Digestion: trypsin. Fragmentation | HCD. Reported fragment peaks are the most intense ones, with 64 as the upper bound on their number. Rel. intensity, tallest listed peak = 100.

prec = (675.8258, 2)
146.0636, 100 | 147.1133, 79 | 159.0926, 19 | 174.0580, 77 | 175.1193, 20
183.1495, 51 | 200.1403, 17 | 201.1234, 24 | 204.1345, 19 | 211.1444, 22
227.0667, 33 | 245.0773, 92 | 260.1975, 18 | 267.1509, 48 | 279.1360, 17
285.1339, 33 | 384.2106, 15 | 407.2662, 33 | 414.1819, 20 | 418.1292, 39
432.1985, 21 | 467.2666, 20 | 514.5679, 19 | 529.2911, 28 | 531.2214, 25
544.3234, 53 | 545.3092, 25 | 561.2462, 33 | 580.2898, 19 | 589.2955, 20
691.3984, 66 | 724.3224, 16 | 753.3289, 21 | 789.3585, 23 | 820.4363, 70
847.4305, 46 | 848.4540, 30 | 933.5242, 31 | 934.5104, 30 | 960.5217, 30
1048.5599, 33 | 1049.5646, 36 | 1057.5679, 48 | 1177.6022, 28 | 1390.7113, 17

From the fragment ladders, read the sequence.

Since the precursor at m/z 675.8258 has charge 2+, its neutral mass is 1349.637 Da.

y-ion series, C-terminus onward, starting at 19.018 (water plus a proton):
y1 147.1133: +128.0955 = K
y2 260.1975: +113.0842 = L/I
y3 407.2662: +147.0687 = F
y4 544.3234: +137.0572 = H
y5 691.3984: +147.0750 = F
y6 820.4363: +129.0379 = E
y7 933.5242: +113.0879 = L/I
y8 1048.5599: +115.0357 = D
y9 1177.6022: +129.0423 = E
Last y -> MH+ (whole peptide): 173.04 = M with the terminal +42.01

b ladder, read from the N-terminal end, beginning with a proton (1.007):
b1 174.0580: +173.0507 = M with the terminal +42.01
b3 418.1292: +244.0712 = possibly D + E, or M(+15.99) + P (order not shown)
b4 531.2214: +113.0922 = L/I

Record: peptide [+42.0106]-MEDIEFHFIK, matched; mass 1349.633 Da, calculated. The masses do not tell L from I, so that choice is not read from the ladders.

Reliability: secure, 99%
Marked peaks: 147.1133 is y1 +K, 260.1975 is y2 +I, 407.2662 is y3 +F, 544.3234 is y4 +H, 691.3984 is y5 +F, 820.4363 is y6 +E, 933.5242 is y7 +I, 467.2666 is y7++, 1048.5599 is y8 +D, 1177.6022 is y9 +E, 589.2955 is y9++, 174.0580 is b1 +[+42.0106]-M, 418.1292 is b3 +ED, 531.2214 is b4 +I, 580.2898 is y9-H2O++, 146.0636 is a1, 227.0667 is internal ED-H2O, 245.0773 is internal ED, 285.1339 is internal FH, 414.1819 is internal EFH, 561.2462 is internal EFHF, 1049.5646 is y8 13C